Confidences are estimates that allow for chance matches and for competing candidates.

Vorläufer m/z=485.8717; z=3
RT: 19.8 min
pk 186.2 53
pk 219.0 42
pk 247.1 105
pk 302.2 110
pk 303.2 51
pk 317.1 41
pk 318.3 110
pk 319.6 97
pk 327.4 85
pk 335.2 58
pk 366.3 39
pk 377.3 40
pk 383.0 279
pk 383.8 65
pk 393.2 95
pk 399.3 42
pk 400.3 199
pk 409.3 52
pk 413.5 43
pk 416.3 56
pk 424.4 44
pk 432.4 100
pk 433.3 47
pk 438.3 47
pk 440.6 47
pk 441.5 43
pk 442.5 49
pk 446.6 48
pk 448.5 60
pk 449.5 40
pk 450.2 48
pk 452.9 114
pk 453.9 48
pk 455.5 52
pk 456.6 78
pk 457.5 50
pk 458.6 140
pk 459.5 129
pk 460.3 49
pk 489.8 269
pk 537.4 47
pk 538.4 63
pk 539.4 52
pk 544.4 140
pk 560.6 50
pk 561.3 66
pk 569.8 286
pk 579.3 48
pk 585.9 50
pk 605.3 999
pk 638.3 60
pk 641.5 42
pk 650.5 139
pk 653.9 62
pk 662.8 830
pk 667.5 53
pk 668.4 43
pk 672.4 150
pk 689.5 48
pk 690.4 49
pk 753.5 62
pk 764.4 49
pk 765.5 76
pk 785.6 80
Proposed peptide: MDAC(cam)PQDTHPQR (prob. 0.99)
Formula: C57H90N20O21S2
Precursor error: -6.7 ppm
Bond coverage: 8 of 11
Peak identities: b2 at 247.1, b3 at 318.3, y3 at 400.3, y7-H2O++ at 432.4, y8++ at 489.8, y4 at 537.4, y9++ at 569.8, y10++ at 605.3, y5 at 638.3, y11++ at 662.8, y6 at 753.5

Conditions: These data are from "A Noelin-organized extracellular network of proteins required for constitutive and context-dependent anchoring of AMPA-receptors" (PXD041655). Species in the dataset: Mus musculus and Rattus norvegicus. Protease: trypsin. Fragmentation method: CID. Fragments were measured at unit resolution, so match them within 0.5 m/z.